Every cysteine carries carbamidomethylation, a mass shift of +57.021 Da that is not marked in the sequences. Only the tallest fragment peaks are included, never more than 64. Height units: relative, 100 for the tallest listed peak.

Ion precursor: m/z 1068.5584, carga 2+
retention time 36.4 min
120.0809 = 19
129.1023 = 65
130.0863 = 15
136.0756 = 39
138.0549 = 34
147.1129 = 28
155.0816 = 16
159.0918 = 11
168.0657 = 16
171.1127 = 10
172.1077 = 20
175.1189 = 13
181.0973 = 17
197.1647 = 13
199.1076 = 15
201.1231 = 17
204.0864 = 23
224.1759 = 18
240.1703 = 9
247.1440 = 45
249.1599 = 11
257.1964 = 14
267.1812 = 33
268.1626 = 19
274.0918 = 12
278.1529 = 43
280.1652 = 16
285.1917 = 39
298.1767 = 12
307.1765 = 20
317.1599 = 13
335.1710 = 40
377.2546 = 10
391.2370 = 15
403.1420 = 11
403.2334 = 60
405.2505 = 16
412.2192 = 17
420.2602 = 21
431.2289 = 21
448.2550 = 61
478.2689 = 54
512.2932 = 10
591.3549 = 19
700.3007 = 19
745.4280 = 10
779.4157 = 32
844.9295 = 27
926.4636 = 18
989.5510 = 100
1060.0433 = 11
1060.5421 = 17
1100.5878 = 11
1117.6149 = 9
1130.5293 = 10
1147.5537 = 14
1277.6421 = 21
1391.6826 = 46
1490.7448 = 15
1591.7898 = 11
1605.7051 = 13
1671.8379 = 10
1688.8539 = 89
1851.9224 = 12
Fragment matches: y1-H2O at 129.1023, y1-NH3 at 130.0863, imm Y at 136.0756, y1 at 147.1129, internal-LG at 171.1127, b1 at 172.1077, internal-PT-H2O at 181.0973, internal-PT at 199.1076, internal-TV at 201.1231, a2 at 257.1964, b2-H2O at 267.1812, b2-NH3 at 268.1626, y2 at 278.1529, internal-PTV-H2O at 280.1652, b2 at 285.1917, internal-PTV at 298.1767, y3 at 391.2370, internal-NCQ at 403.1420, internal-PTVN at 412.2192, a3 at 420.2602, b3-NH3 at 431.2289, b3 at 448.2550, y4 at 478.2689, internal-PLGMI at 512.2932, y5 at 591.3549, b6 at 745.4280, y7 at 779.4157, y15^2 at 844.9295, y16^2 at 926.4636, y9 at 989.5510, precursor-NH3^2 at 1060.0433, precursor-NH3^2 M+1 at 1060.5421, y10-NH3 at 1100.5878, y10 at 1117.6149, b9-NH3 at 1130.5293, b9 at 1147.5537, y11 at 1277.6421, y12 at 1391.6826, y13 at 1490.7448, y14 at 1591.7898, y15-NH3 at 1671.8379, y15 at 1688.8539, y16 at 1851.9224
Proposed peptides:
  (carb)-KIYPTVNCQPLGMISLMK | 85%
Modified residues: carbamylation on the N-terminus | Molecular formula: C94H158N24O26S3 | Calculated monoisotopic mass: 2135.0941 Da | Precursor error: +3.8 ppm | Explained intensity: 72% | Bonds covered: 15 of 17 | Source protein: Kininogen-1 (KNG1, P01042) | Species: Homo sapiens | Precursor neutral mass: 2135.102 Da | Order not shown by the fragments: P10-L11, G12-M13

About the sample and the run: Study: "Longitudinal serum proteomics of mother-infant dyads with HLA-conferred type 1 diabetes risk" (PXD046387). The sample comes from Homo sapiens. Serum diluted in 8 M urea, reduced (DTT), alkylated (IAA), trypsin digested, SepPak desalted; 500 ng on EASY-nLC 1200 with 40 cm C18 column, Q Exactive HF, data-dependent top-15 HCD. Proteins were proteolysed with trypsin. Instrument = Q Exactive HF; fragmentation = HCD.